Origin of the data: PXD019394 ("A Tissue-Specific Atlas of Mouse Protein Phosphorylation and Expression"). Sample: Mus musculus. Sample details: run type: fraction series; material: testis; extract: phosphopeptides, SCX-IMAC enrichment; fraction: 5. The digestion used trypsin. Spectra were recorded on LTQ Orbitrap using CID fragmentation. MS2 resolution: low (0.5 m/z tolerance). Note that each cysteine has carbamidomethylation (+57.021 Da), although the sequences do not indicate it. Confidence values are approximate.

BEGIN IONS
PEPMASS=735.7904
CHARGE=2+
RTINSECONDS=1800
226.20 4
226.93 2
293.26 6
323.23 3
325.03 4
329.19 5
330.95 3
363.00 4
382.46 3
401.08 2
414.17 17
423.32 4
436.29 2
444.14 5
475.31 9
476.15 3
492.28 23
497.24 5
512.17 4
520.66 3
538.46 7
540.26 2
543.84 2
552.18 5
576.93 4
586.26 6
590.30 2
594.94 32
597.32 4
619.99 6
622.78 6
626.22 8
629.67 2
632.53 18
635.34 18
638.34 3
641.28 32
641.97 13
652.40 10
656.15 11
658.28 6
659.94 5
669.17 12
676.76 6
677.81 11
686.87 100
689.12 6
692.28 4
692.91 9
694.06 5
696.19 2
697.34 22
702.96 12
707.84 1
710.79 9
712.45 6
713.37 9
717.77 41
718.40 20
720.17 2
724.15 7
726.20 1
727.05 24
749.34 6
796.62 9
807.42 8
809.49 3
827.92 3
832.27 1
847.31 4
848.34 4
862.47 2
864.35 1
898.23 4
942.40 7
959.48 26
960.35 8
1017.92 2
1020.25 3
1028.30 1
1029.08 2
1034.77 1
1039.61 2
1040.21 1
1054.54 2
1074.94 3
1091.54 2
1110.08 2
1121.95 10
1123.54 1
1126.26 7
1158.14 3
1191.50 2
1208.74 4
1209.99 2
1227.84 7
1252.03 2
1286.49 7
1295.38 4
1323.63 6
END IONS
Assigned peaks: y5 (475.31); y6 (635.34); y7 (749.34); y8 (862.47); y9 (959.48); y11 (1286.49); b4 (512.17); y2-H2O (226.20); y9-NH3 (942.40); y11-H3PO4^2 (594.94); b4-H3PO4 (414.17); b8-H3PO4 (898.23); prec-H3PO4^2 (686.87); prec-H2O^2 (727.05); y5+i (476.15); y9+i (960.35)
Leading candidate: SPCS[+79.9663]PLNCGSSPK
Chance of being right: 90%
Close rivals: S[+79.9663]PCSPLNCGSSPK, 5%
The doubt is over which residue is modified.
Modified residues: phosphorylation on S4; Calculated monoisotopic mass: 1469.5680 Da; Error: -1.2 ppm; Intensity explained: 35%; Bonds covered: 6 of 12; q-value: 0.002; Protein match: Protein tyrosine phosphatase domain-containing protein 1 (Ptpdc1, Q6NZK8); Organism: Mus musculus; Neutral mass: 1469.566 Da